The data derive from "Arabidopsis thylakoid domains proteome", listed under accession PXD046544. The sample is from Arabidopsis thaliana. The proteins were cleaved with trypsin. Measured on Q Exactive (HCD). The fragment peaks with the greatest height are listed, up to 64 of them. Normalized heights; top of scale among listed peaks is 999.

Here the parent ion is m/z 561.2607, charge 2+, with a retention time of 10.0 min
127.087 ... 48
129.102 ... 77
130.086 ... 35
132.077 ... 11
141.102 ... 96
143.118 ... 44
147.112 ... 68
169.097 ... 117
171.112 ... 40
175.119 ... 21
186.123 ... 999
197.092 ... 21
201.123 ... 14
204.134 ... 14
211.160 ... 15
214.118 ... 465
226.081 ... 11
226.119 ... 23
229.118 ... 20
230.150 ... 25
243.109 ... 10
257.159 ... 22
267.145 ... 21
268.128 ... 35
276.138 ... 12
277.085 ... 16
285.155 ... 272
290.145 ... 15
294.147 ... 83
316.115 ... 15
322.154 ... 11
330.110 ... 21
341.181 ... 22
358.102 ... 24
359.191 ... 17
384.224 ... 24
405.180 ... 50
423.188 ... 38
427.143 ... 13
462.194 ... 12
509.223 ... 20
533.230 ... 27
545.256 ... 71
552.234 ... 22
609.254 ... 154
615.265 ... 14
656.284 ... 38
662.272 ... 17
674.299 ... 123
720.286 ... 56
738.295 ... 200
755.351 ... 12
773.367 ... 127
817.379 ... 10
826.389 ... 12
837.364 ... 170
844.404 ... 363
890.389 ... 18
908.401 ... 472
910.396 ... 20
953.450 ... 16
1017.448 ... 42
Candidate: NVAVEGEEM(ox)K [high]
Formula: C45H76N12O19S; Precursor mass error: -0.2 ppm; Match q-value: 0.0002; Stretches of unproven order: N1-V2
Peak assignments: {"129.102": "y1-18", "130.086": "y1-17", "143.118": "int. VA-28", "147.112": "y1", "171.112": "int. VA", "186.123": "a2", "197.092": "b2-17", "201.123": "int. VE-28", "214.118": "b2", "229.118": "int. VE", "230.150": "y2-64", "257.159": "a3", "267.145": "b3-18", "268.128": "b3-17", "276.138": "y2-18", "277.085": "int. EM(ox)", "285.155": "b3", "294.147": "y2", "316.115": "int. EGE", "359.191": "y3-64", "384.224": "b4", "405.180": "y3-18", "423.188": "y3", "545.256": "y5-64", "552.234": "y4", "609.254": "y5", "674.299": "y6-64", "720.286": "y6-18", "738.295": "y6", "773.367": "y7-64", "837.364": "y7", "844.404": "y8-64", "890.389": "y8-18", "908.401": "y8"}